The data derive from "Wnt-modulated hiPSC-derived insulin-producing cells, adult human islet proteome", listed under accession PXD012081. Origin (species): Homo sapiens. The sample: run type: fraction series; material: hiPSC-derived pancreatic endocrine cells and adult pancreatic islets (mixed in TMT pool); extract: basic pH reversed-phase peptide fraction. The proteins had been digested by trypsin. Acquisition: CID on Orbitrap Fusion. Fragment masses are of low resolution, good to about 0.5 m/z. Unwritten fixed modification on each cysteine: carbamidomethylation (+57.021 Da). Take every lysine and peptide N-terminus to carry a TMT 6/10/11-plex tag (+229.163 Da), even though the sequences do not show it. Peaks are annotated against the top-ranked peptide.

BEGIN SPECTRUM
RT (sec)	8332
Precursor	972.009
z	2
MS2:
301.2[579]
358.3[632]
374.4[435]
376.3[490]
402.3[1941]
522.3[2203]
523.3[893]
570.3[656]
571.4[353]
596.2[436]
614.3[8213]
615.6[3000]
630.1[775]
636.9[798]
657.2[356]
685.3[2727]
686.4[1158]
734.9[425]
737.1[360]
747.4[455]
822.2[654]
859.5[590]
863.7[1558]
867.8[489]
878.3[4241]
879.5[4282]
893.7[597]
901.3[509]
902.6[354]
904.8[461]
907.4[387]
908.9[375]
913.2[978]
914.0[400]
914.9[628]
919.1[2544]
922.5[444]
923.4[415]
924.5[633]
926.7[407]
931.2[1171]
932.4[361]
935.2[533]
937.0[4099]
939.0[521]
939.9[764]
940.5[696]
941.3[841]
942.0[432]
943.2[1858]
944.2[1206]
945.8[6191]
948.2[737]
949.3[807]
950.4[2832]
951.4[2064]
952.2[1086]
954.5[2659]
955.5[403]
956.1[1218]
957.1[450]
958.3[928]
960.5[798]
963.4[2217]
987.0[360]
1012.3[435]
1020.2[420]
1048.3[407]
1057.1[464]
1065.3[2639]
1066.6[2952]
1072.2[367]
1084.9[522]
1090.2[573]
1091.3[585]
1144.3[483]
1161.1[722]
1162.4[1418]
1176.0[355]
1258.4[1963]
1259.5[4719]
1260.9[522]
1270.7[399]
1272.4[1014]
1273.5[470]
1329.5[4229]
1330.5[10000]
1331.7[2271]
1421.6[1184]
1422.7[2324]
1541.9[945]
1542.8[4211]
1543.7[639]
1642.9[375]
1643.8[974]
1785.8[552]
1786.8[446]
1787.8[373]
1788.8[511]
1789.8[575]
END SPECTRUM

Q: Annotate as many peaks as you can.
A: b1 at 301.2, y3-NH3 at 358.3, b2 at 402.3, y4 at 522.3, y4 13C at 523.3, b4-H2O at 596.2, b4 at 614.3, a5 at 657.2, b5 at 685.3, b5 13C at 686.4, y6-H2O at 747.4, y7 at 878.3, b7 at 879.5, a8 at 922.5, b8 at 950.4, b8 13C at 951.4, b9 at 1065.3, y11 at 1258.4, y12 at 1329.5, b12 at 1421.6, y14 at 1541.9, y15 at 1642.9

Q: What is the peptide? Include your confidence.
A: ATPDAPPADLQDFLSR
Probability: 0.99